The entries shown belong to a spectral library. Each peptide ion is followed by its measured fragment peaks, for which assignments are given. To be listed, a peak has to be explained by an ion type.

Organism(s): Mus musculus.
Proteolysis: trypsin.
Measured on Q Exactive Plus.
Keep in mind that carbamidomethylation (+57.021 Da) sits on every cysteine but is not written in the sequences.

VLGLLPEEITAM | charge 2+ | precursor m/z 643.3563
102.055 (5) = imm(E)
104.053 (35) = imm(M)
145.097 (25) = int TA-CO
150.058 (100) = y1
173.092 (35) = int TA
185.164 (52) = a2
199.108 (7) = int PE-CO
213.160 (40) = b2
221.095 (49) = y2
227.102 (25) = int PE
243.134 (8) = int EI
270.181 (38) = b3
284.197 (29) = int LGL
322.142 (5) = y3
355.271 (27) = a4
356.144 (77) = int PEE
383.264 (38) = b4
397.280 (17) = int LGLL
468.352 (14) = a5
469.230 (40) = int LPEE
496.348 (22) = b5
570.275 (8) = int PEEIT
641.316 (5) = int PEEITA
772.354 (5) = y7-H2O
790.368 (5) = y7
851.481 (15) = b8
Est. probability: 99%

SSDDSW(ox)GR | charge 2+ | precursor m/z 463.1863
147.076 (100) = a2
157.061 (28) = b2-H2O
175.071 (66) = b2
175.119 (31) = y1
232.140 (25) = y2
434.215 (18) = y3
521.246 (61) = y4
636.273 (53) = y5
751.298 (69) = y6
Est. probability: 90%